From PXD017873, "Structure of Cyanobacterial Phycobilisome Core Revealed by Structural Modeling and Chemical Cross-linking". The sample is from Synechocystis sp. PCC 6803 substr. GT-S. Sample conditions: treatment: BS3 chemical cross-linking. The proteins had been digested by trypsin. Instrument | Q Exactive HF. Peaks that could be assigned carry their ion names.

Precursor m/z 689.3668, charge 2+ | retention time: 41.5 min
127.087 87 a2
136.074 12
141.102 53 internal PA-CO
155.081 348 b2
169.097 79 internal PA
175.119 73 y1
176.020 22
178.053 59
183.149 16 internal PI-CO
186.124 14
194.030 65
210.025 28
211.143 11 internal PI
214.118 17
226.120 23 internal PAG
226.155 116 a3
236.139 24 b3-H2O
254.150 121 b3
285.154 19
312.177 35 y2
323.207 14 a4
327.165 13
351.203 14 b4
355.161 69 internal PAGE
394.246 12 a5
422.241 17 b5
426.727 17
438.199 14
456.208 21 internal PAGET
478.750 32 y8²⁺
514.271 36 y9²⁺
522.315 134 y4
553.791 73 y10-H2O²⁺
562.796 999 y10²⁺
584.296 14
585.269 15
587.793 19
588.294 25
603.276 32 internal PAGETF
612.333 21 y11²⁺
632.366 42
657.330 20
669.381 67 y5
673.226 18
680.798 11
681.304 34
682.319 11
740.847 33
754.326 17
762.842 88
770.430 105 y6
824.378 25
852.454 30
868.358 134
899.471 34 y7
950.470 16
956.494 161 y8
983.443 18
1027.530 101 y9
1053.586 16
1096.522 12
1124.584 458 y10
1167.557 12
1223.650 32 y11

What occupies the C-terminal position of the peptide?
Arginine [R].

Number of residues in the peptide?
13 residues long.

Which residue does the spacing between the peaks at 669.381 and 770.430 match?
Between the peaks lies a gap of 101.049, matching threonine (T), for which the residue mass is 101.048.

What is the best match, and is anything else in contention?
GPVPAGETFPIHR
Probability correct: 99%